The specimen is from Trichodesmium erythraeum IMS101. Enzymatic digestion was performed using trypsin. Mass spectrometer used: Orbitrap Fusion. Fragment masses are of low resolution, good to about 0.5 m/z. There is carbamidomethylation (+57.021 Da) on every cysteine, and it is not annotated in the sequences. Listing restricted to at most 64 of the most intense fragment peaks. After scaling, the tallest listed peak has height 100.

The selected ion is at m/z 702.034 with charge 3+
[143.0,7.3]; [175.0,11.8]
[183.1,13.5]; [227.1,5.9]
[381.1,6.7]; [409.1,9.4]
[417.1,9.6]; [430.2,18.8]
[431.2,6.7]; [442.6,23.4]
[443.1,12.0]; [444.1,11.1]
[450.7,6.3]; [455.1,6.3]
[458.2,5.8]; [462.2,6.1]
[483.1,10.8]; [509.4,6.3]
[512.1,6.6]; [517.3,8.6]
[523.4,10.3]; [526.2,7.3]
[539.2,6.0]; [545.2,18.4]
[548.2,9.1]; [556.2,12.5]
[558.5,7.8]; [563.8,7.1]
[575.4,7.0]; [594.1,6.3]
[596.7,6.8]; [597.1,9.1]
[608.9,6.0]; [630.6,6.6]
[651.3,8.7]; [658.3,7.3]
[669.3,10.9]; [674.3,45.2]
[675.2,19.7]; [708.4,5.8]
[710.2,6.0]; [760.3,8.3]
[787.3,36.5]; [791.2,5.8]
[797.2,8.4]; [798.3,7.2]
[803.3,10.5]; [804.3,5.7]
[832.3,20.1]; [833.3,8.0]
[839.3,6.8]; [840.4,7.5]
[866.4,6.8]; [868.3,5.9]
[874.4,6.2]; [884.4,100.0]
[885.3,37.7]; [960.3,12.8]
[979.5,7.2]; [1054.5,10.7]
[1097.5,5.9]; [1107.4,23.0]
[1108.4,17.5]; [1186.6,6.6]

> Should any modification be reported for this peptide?
No, none.

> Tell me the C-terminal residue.
That is arginine (R).

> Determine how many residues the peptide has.
The peptide has 19 residues.

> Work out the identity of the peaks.
y8 at 884.4; y6 at 674.3; y8 iso1 at 885.3; y7 at 787.3; y8^2 at 442.6; b10 at 1107.4; b7 at 832.3; y6 iso1 at 675.2; y4 at 430.2; y5 at 545.2; b10 iso1 at 1108.4; y17^2 at 960.3; b5 at 556.2; y1 at 175.0; b6 at 669.3; y10 at 1054.5; b7^2 at 417.1; b4 at 409.1; b6-H2O at 651.3; b7 iso1 at 833.3; y11^2 at 563.8; y8-H2O at 866.4; y15-H2O^2 at 839.3; a4 at 381.1; y4 iso1 at 431.2

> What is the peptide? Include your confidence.
PSSHFLYFAGLPIEDAAIR, probability 99%